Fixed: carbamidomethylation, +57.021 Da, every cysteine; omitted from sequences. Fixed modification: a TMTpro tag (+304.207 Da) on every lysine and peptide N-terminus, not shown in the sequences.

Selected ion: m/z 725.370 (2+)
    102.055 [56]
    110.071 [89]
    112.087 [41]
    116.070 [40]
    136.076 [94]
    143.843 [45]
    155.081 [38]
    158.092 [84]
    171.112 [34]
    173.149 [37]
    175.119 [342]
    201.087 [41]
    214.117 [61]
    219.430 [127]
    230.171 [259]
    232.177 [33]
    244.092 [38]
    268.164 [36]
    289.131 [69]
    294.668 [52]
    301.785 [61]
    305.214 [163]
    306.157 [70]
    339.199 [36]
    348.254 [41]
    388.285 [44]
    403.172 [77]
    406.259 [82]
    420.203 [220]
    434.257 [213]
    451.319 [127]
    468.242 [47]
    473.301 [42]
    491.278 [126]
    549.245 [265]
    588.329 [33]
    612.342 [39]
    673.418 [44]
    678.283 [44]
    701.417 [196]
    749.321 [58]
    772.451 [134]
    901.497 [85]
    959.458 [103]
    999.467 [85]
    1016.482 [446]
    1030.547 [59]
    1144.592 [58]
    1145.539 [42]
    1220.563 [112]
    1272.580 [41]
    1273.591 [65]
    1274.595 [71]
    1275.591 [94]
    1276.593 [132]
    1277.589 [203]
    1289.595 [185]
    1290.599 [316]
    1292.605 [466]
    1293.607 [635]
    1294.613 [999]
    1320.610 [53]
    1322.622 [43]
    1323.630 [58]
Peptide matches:
1. EGPLAEENMR, 0.99
Mods: only the fixed ones
Bonds covered: 9 of 9
Observed mass: 1448.725 Da
Peak annotations: 175.119 -> y1 +R, 306.157 -> y2 +M, 420.203 -> y3 +N, 549.245 -> y4 +E, 678.283 -> y5 +E, 749.321 -> y6 +A, 959.458 -> y8 +PL, 1016.482 -> y9 +G, 434.257 -> b1 +E, 491.278 -> b2 +G, 588.329 -> b3 +P, 701.417 -> b4 +L, 772.451 -> b5 +A, 901.497 -> b6 +E, 1030.547 -> b7 +E, 1144.592 -> b8 +N, 158.092 -> y1-NH3, 289.131 -> y2-NH3, 403.172 -> y3-NH3, 999.467 -> y9-NH3, 406.259 -> a1, 673.418 -> a4, 268.164 -> internal-GPL, 102.055 -> E immonium, 112.087 -> R-NH3 immonium, 305.214 -> tag ion

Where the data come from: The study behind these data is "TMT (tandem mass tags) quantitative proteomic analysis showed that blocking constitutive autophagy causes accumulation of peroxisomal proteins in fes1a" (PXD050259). Origin (species): Arabidopsis thaliana. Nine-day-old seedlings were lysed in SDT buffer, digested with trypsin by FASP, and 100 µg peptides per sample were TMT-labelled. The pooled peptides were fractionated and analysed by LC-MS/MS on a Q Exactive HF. Conditions of this sample: material: seedlings; medium: MS solid medium. Protein digestion was performed with trypsin. Measured on Q Exactive HF (HCD).